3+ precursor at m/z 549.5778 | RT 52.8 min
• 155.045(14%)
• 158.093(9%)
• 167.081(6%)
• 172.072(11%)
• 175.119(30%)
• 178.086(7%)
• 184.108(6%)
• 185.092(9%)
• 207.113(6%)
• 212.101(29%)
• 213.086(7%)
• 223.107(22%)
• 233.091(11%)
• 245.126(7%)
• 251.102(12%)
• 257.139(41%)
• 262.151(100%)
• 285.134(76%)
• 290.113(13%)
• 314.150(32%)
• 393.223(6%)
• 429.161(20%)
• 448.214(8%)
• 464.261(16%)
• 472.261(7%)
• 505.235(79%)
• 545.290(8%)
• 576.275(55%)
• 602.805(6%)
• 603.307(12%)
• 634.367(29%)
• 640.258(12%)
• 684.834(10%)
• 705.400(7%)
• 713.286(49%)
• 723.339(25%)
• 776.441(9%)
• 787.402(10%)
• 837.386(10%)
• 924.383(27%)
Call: HFPDTDPNFAGADSR, very strong
Modifications: none | Elemental formula: C71H99N21O25 | Precursor mass error: -0.3 ppm | Backbone bonds with an ion: 9 of 14 | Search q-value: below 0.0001 | Organism: Cupriavidus metallidurans | Neutral mass: 1645.712 Da | Order taken from the database: H1-F2, P3-D6, A12-D13
Assigned peaks:
262.151,y2
505.235,y5
285.134,b2
576.275,y6
713.286,b6
257.139,a2
175.119,y1
212.101,PN internal
924.383,b8
723.339,y7
429.161,PDTD internal
640.258,PDTDPN internal
837.386,y8
158.093,y1-NH3
185.092,PD-CO internal
448.214,y4
213.086,PD internal
245.126,y2-NH3
184.108,PN-CO internal

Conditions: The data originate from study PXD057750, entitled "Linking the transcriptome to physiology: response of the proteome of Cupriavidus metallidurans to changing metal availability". Sample origin: Cupriavidus metallidurans CH34. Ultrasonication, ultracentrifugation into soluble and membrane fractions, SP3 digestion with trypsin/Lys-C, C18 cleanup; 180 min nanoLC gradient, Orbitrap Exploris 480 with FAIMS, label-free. Recorded for this sample: medium: Tris-buffered mineral salt medium with sodium gluconate. The peptides come from proteins digested with trypsin. These are HCD spectra acquired on Orbitrap Exploris 480.